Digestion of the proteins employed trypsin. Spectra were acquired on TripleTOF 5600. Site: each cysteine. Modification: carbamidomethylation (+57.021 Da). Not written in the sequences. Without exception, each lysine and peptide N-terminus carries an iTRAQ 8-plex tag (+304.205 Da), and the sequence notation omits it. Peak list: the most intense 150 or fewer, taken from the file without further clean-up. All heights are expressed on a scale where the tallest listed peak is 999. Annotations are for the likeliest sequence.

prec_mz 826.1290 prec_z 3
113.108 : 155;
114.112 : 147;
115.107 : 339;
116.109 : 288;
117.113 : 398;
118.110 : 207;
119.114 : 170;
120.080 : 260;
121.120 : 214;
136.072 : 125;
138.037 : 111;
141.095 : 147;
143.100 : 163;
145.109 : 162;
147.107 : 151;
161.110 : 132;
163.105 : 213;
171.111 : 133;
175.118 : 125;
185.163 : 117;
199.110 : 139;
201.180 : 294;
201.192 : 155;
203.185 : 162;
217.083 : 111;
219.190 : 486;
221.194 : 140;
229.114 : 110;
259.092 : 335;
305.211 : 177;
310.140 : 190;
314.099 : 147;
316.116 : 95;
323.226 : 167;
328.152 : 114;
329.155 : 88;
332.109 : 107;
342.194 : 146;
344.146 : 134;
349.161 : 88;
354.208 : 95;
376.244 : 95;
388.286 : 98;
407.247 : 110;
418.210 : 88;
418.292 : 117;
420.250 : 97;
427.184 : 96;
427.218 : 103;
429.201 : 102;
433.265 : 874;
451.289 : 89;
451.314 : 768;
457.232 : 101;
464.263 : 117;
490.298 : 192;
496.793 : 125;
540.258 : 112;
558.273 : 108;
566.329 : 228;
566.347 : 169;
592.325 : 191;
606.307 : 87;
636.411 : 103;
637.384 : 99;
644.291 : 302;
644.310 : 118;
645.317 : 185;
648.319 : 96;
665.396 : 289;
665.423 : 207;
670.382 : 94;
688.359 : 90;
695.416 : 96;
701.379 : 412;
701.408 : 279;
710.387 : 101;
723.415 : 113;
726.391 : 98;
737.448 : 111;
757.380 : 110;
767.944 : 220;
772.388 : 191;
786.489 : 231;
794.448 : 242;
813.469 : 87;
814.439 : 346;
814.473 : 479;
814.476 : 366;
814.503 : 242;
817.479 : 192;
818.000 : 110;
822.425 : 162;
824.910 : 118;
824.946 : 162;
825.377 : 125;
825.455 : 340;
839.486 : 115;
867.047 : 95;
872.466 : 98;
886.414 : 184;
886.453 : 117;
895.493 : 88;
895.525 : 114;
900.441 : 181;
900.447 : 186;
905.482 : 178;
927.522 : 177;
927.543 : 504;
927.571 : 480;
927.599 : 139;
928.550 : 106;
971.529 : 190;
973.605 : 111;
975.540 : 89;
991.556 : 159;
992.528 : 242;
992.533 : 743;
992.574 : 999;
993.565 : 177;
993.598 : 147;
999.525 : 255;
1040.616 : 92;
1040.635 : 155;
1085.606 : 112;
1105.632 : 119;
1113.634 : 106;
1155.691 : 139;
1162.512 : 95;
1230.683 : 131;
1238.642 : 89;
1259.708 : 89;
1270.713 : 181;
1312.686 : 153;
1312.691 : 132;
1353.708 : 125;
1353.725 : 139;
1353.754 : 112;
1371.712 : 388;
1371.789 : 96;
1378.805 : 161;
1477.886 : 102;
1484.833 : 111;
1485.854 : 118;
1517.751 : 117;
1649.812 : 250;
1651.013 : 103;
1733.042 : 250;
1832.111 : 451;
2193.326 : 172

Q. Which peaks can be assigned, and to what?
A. 451.31 y(1)+ +K, 566.35 y(2)+ +D, 665.42 y(3)+ +V, 794.45 y(4)+ +E, 895.49 y(5)+ +T, 992.57 y(6)+ +P, 1105.63 y(7)+ +L, 433.27 b(1)+ +Q, 490.30 b(2)+ +G, 701.38 b(4)+ +PN, 814.47 b(5)+ +I, 927.54 b(6)+ +L, 1040.64 b(7)+ +L, 1155.69 b(8)+ +D, 1270.71 b(9)+ +D, 1484.83 b(11)+ +TL, 975.54 y(6)-NH3+, 1353.73 b(10)-H2O+, 310.14 int(PTE-H2O), 314.10 int(DDT-H2O), 328.15 int(PTE), 332.11 int(DDT), 344.15 int(LDD), 427.22 int(DTLP), 457.23 int(LLDD), 305.21 whole tag, 113.11 tag reporter, 114.11 tag reporter, 115.11 tag reporter, 116.11 tag reporter, 117.11 tag reporter, 118.11 tag reporter, 119.11 tag reporter, 121.12 tag reporter, 928.55 b(6)+ 13C

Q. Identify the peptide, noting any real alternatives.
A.
- QGPNILLDDTLPTEVDK, probability 0.99

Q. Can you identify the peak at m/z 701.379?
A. m/z 701.379, ion b(4)+, the first 4 residues (QGPN), charge 1+.

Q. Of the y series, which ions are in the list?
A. y1, y2, y3, y4, y5, y6 and y7.

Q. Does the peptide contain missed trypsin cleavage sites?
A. Zero missed sites.